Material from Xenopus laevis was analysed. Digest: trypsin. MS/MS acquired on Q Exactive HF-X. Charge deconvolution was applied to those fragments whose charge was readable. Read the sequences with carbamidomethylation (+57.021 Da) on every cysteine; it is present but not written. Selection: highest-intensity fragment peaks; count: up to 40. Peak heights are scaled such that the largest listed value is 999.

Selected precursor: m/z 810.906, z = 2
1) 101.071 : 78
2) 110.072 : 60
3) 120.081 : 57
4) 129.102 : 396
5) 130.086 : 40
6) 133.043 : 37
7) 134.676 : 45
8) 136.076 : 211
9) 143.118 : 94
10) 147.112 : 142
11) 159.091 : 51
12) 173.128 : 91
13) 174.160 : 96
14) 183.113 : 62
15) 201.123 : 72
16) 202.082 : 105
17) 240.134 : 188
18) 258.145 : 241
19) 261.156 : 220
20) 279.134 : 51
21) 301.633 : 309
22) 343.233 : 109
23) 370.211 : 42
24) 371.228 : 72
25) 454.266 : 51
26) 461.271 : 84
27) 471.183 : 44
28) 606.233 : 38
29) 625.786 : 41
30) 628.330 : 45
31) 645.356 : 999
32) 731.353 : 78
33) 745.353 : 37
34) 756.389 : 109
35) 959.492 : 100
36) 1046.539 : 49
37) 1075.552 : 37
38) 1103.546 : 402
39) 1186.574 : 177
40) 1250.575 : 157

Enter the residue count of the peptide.
Number of residues: 15.

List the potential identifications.
LSGIM[Oxidation]GSWQPSSLNK, probability 99%

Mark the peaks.
immonium Q 101.07, y_1-H2O 129.10, y_1-NH3 130.09, y_1 147.11, immonium W 159.09, a_2 173.13, b_2-H2O 183.11, b_2 201.12, b_3-H2O 240.13, b_3 258.15, y_2 261.16, a_4 343.23, b_4 371.23, b_5-CH4SO 454.27, y_4 461.27, y_6-NH3 628.33, y_6 645.36, y_14-H2O²⁺ 745.35, y_7-NH3 756.39, y_8 959.49, y_10 1103.55, y_11 1250.58

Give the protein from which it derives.
Vitamin K-dependent protein Z (proz.L, A0A1L8HH14), residues 381 to 395.

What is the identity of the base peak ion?
m/z 645.356 is assigned as y_6, that is, the last 6 residues (PSSLNK), charge 1+.